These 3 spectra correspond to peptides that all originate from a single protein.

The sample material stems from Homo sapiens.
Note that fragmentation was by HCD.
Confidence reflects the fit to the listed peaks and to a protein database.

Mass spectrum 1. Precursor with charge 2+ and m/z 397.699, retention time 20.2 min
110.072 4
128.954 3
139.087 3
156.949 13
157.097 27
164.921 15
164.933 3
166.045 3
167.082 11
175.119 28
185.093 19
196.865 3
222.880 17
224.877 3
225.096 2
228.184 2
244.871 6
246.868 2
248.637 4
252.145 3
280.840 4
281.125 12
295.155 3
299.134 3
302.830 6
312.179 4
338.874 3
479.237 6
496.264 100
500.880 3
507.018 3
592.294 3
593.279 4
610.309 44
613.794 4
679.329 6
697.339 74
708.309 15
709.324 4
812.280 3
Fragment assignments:
175.119  y1
312.179  y2
496.264  y4
248.637  y4²⁺
610.309  y5
697.339  y6
185.093  b2
299.134  b3
295.155  y2-NH3
479.237  y4-NH3
592.294  y5-H2O
593.279  y5-NH3
679.329  y6-H2O
167.082  b2-H2O
281.125  b3-H2O
157.097  a2
110.072  imm H
Likeliest peptide: PSNPSHR
Estimated confidence: high

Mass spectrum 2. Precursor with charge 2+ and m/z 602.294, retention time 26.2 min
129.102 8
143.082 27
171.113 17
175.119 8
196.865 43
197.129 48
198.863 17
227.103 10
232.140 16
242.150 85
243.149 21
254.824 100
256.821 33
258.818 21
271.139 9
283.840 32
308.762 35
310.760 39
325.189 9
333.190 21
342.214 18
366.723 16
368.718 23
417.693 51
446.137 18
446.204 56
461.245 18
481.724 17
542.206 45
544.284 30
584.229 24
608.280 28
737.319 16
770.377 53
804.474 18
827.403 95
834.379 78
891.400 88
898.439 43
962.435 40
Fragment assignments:
175.119  y1
232.140  y2
333.190  y3
461.245  y4
608.280  y5
737.319  y6
834.379  y7
417.693  y7²⁺
891.400  y8
446.204  y8²⁺
962.435  y9
481.724  y9²⁺
143.082  b2
242.150  b3
544.284  y5-CH4SO
770.377  y7-CH4SO
827.403  y8-CH4SO
898.439  y9-CH4SO
325.189  internal-VAGP
Likeliest peptide: AAVAGPEM(ox)QTGR
Estimated confidence: high

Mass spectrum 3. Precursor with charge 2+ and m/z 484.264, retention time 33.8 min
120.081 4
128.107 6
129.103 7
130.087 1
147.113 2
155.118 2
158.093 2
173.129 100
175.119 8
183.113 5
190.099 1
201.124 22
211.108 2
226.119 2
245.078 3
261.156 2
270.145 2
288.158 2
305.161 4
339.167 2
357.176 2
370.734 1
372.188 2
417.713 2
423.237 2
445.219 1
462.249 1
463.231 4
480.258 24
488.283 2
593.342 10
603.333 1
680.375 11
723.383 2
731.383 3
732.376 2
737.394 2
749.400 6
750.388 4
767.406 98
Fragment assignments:
175.119  y1
423.237  y3
480.258  y4
593.342  y5
680.375  y6
767.406  y7
201.124  b2
288.158  b3
158.093  y1-NH3
305.161  y2-NH3
462.249  y4-H2O
463.231  y4-NH3
749.400  y7-H2O
183.113  b2-H2O
270.145  b3-H2O
357.176  b4-H2O
173.129  a2
120.081  imm F
Likeliest peptide: TVSSIGTFR
Estimated confidence: high

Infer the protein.
EGF-containing fibulin-like extracellular matrix protein 1 (EFEMP1, Q12805).

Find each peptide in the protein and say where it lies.
AAVAGPEMQTGR (123-134), PSNPSHR (150-156), TVSSIGTFR (469-477).

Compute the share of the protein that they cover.
Covered: 28 of 493 residues = 6%.